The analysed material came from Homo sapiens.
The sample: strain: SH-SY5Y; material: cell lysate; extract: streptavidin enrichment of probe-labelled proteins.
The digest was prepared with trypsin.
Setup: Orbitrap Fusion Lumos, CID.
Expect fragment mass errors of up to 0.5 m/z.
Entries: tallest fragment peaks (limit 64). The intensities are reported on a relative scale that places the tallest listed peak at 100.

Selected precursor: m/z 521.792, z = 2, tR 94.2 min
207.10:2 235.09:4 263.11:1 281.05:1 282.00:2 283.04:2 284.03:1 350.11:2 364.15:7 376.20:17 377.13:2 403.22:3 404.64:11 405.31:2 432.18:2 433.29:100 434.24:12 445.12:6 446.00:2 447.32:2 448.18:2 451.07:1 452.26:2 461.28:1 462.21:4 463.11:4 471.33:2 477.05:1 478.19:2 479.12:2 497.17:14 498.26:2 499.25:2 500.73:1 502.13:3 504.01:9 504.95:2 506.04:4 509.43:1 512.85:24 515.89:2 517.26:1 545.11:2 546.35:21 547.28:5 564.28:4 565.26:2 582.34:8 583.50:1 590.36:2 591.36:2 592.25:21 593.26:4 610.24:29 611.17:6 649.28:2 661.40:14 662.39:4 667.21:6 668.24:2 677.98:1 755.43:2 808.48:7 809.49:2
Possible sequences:
1. FSFDLGK(+229.16) - 99%
Mods: a TMT 6/10/11-plex tag on K7 | Elemental formula: C47[13C]4H76N9[15N]O13 | Theoretical neutral mass: 1041.5698 Da | Source protein: Peptidyl-prolyl cis-trans isomerase FKBP4 (FKBP4, Q02790) | Position in protein: 77-83 | Species: Homo sapiens | Precursor neutral mass: 1041.569 Da | Residues the ladder does not order: F1-S2
Annotation:
207.10 2 a2
235.09 4 b2
263.11 1 ?
281.05 1 ?
282.00 2 ?
283.04 2 ?
284.03 1 ?
350.11 2 ?
364.15 7 b3-H2O
376.20 17 y1
377.13 2 y1 M+1
403.22 3 ?
404.64 11 y5^2+
405.31 2 ?
432.18 2 ?
433.29 100 y2
434.24 12 y2 M+1
445.12 6 ?
446.00 2 ?
447.32 2 ?
448.18 2 ?
451.07 1 ?
452.26 2 ?
461.28 1 ?
462.21 4 ?
463.11 4 ?
471.33 2 ?
477.05 1 ?
478.19 2 ?
479.12 2 ?
497.17 14 b4
498.26 2 b4 M+1
499.25 2 ?
500.73 1 ?
502.13 3 ?
504.01 9 ?
504.95 2 ?
506.04 4 ?
509.43 1 ?
512.85 24 prec-H2O^2+
515.89 2 ?
517.26 1 ?
545.11 2 ?
546.35 21 y3
547.28 5 y3 M+1
564.28 4 ?
565.26 2 ?
582.34 8 a5
583.50 1 ?
590.36 2 ?
591.36 2 ?
592.25 21 b5-H2O
593.26 4 b5-H2O M+1
610.24 29 b5
611.17 6 b5 M+1
649.28 2 b6-H2O
661.40 14 y4
662.39 4 y4 M+1
667.21 6 b6
668.24 2 b6 M+1
677.98 1 ?
755.43 2 ?
808.48 7 y5
809.49 2 y5 M+1